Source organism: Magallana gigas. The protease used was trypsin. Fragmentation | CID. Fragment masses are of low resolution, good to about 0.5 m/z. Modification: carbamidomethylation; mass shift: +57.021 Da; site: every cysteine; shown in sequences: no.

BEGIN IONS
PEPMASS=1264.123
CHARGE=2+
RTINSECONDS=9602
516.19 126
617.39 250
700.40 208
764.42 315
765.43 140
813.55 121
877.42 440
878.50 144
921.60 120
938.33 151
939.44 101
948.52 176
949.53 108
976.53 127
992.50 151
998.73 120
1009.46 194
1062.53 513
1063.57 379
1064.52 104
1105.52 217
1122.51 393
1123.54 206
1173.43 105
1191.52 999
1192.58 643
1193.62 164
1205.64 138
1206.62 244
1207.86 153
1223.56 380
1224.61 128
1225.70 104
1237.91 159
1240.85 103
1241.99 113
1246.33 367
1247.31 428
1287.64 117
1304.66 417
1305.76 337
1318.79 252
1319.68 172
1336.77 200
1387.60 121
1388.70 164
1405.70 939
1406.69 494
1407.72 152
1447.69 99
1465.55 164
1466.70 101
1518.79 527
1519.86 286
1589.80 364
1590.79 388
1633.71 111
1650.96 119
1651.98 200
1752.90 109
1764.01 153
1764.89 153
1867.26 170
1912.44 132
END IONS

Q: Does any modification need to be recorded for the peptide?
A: Yes, it is modified: oxidation on M17.

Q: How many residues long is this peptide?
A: Peptide length = 22 residues.

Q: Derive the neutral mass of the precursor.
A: Subtract 1.00728 from the m/z and multiply the result by 2: 2526.231 Da.

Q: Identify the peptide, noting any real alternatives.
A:
#1 DIDGLFNYALTLENAIM[Oxidation]TNVQR | 99%

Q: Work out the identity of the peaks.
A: 516.19 y4 | 617.39 y5 | 764.42 y6 | 765.43 y6 isotope | 877.42 y7 | 878.50 y7 isotope | 938.33 b8 | 939.44 b8 isotope | 948.52 y8 | 949.53 y8 isotope | 992.50 b9-NH3 | 1009.46 b9 | 1062.53 y9 | 1063.57 y9 isotope | 1105.52 b10-NH3 | 1122.51 b10 | 1123.54 b10 isotope | 1191.52 y10 | 1192.58 y10 isotope | 1205.64 b11-H2O | 1206.62 y21++ or b11-NH3 | 1223.56 b11 | 1224.61 b11 isotope | 1287.64 y11-NH3 | 1304.66 y11 | 1305.76 y11 isotope | 1336.77 b12 | 1388.70 y12-NH3 | 1405.70 y12 | 1406.69 y12 isotope | 1447.69 b13-H2O | 1518.79 y13 | 1519.86 y13 isotope | 1589.80 y14 | 1590.79 y14 isotope | 1633.71 b15-NH3 | 1752.90 y15 | 1764.01 b16 | 1764.89 b16 isotope

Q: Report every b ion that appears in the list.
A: b8, b9, b10, b11, b12 and b16.

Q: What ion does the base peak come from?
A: The identity of the m/z 1191.52 peak is y10: the last 10 residues (ENAIMTNVQR), charge 1+.

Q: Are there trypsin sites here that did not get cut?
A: No site was missed.

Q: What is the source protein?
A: Uncharacterized protein (A0A8W8MH17), residues 440 to 461 (shared; other genes: 1).